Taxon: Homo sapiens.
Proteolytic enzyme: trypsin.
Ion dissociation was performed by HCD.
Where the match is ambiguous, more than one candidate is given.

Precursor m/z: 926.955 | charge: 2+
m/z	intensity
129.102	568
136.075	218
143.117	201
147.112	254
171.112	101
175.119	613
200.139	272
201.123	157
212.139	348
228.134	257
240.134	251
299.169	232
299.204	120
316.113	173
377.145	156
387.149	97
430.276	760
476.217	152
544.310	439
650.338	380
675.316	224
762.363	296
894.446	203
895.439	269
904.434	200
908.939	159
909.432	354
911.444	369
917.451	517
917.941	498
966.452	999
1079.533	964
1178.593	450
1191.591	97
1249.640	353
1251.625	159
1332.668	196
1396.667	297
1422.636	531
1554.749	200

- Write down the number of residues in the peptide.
  Its length is 17 residues.

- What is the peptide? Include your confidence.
  - AVQSAM(ox)AVIGFSEEEIR | 0.99

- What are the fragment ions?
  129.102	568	?
136.075	218	?
143.117	201	a2
147.112	254	?
171.112	101	b2
175.119	613	y1
200.139	272	internal VQ-CO
201.123	157	?
212.139	348	?
228.134	257	internal VQ
240.134	251	?
299.169	232	b3
299.204	120	?
316.113	173	?
377.145	156	internal SAM(ox)A
387.149	97	?
430.276	760	?
476.217	152	?
544.310	439	?
650.338	380	?
675.316	224	b7
762.363	296	y6
894.446	203	?
895.439	269	?
904.434	200	?
908.939	159	?
909.432	354	y7
911.444	369	?
917.451	517	?
917.941	498	prec-H2O(2+)
966.452	999	y8
1079.533	964	y9
1178.593	450	b12
1191.591	97	?
1249.640	353	y11
1251.625	159	?
1332.668	196	?
1396.667	297	y12
1422.636	531	?
1554.749	200	y14

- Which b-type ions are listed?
  b2, b3, b7 and b12.

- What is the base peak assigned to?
  The peak at m/z 966.452 is y8: the last 8 residues (GFSEEEIR), charge 1+.

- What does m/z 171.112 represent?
  The peak at m/z 171.112 is b2: the first 2 residues (AV), charge 1+.

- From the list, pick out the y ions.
  y1, y6, y7, y8, y9, y11, y12 and y14.